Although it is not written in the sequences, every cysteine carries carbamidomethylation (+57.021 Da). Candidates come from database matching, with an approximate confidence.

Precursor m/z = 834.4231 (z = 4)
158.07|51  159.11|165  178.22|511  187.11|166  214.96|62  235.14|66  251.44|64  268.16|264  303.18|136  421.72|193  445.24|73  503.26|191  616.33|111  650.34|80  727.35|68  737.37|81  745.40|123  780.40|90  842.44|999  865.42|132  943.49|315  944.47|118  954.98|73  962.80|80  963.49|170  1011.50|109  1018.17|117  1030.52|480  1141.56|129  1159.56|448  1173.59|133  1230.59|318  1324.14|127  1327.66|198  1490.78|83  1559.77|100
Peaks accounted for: 303.18 y2 +QR, 503.26 y4 +AE, 616.33 y5 +I, 842.44 y7 +PE, 421.72 y7(2+), 943.49 y8 +T, 1030.52 y9 +S, 1159.56 y10 +E, 1230.59 y11 +A, 1559.77 y13 +SK[GG], 954.98 y16(2+) +SYV, 1011.50 y17(2+) +L, 187.11 b2 +VS, 1141.56 y10-H2O, 268.16 b3-H2O, 159.11 a2
Peptide: VSVYLQNWSHVLSYVSK[GG]AESTPEIAEQR - 90%
PTMs: a diglycine remnant of ubiquitin on K17; Calculated mass: 3333.6630 Da; Share of listed intensity explained: 63%; Bond coverage: 12 of 27; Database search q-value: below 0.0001; Taxon: Homo sapiens; Precursor neutral mass: 3333.663 Da; Order taken from the database: V1-S2, V3-V11, S13-V15, S16-K17, P22-E23, A25-E26, Q27-R28

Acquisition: The sample was taken from Homo sapiens. Experimental condition: strain: HEK293T; material: cells; genotype: mysterin RING finger and ATPase mutant (H4014N/K2426A/K2775A) overexpression; extract: K-ε-GG ubiquitin remnant peptide enrichment. Enzyme: trypsin. Acquisition: HCD on Orbitrap Fusion Lumos.